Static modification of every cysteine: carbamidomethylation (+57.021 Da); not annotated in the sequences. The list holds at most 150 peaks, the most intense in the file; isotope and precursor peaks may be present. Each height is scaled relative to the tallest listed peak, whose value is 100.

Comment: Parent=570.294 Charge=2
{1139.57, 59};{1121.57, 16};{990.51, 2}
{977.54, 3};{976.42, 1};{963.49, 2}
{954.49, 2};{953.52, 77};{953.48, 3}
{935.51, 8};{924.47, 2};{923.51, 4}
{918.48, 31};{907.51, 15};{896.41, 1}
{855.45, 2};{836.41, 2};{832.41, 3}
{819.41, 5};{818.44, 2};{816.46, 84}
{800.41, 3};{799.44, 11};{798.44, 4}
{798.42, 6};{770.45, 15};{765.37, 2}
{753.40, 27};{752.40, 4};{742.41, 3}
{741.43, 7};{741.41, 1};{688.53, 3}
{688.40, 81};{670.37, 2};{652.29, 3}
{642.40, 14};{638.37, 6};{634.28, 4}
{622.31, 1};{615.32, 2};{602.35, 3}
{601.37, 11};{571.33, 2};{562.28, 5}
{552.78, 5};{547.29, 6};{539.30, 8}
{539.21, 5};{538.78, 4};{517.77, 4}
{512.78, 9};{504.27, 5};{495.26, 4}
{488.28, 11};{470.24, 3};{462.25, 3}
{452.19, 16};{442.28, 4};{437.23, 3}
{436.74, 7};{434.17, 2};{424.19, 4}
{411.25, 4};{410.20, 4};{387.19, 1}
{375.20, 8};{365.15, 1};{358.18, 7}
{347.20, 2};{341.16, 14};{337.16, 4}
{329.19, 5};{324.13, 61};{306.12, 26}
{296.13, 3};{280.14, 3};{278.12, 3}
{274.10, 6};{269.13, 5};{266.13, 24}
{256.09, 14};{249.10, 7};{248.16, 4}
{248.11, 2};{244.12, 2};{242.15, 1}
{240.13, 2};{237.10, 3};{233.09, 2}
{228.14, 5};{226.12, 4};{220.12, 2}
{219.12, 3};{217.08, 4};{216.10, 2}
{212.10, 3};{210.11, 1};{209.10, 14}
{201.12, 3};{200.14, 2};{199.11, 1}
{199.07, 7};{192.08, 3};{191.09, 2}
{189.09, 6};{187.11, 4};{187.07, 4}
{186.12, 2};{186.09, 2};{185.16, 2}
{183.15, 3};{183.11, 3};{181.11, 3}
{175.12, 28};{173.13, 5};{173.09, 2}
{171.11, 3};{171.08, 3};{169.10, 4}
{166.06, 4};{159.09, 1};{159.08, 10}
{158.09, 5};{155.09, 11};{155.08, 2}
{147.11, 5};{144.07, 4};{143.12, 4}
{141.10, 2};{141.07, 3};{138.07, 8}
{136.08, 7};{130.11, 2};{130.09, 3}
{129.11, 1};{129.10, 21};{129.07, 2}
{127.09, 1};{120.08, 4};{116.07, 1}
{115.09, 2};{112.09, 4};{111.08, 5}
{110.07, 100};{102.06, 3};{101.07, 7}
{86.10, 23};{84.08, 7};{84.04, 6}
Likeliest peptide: DAHQSLLAT[Formyl]R (prob. 0.90)
Elemental formula: C47H78N16O17; Matched intensity: 54%; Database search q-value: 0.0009; Protein match: Pyruvate carboxylase (SMACR_05967, A0A8S8ZUM7); Position in protein: 545-554; Species: Sordaria macrospora; Observed mass: 1138.573 Da; Stretches of unproven order: A8-T9
Fragment assignments:
* 84.04 = Q-NH3 immonium
* 86.10 = L/I immonium
* 101.07 = Q immonium
* 110.07 = H immonium
* 111.08 = H immonium 13C
* 112.09 = R-NH3 immonium
* 129.11 = R immonium
* 158.09 = y1-NH3
* 159.08 = a2
* 173.13 = internal SL-CO
* 175.12 = y1
* 181.11 = internal AH-CO
* 183.11 = internal SL-H2O
* 187.07 = b2
* 201.12 = internal SL
* 209.10 = internal AH
* 210.11 = internal AH 13C
* 216.10 = internal QS
* 266.13 = internal HQ
* 296.13 = a3
* 306.12 = b3-H2O
* 324.13 = b3
* 337.16 = internal AHQ
* 375.20 = y3
* 410.20 = b8-NH3 2+
* 424.19 = a4
* 452.19 = b4
* 488.28 = y4
* 504.27 = y9-NH3 2+
* 512.78 = y9 2+
* 601.37 = y5
* 688.40 = y6
* 799.44 = y7-NH3
* 816.46 = y7
* 819.41 = b8-NH3
* 935.51 = y8-H2O
* 953.52 = y8

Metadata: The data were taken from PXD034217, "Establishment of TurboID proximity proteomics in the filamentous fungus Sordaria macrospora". The biological material was derived from Sordaria macrospora. The sample: material: mycelium; medium: Sordaria Westergaard's medium with 50 nM biotin and 40 mg/L arginine; time: 4 days growth; treatment: biotin boost 10 µM, 30 min; extract: biotin affinity purification (Strep-Tactin). The enzyme used for digestion was trypsin. Data acquired on Q Exactive HF. Note that fragments of known charge are reported as if singly charged.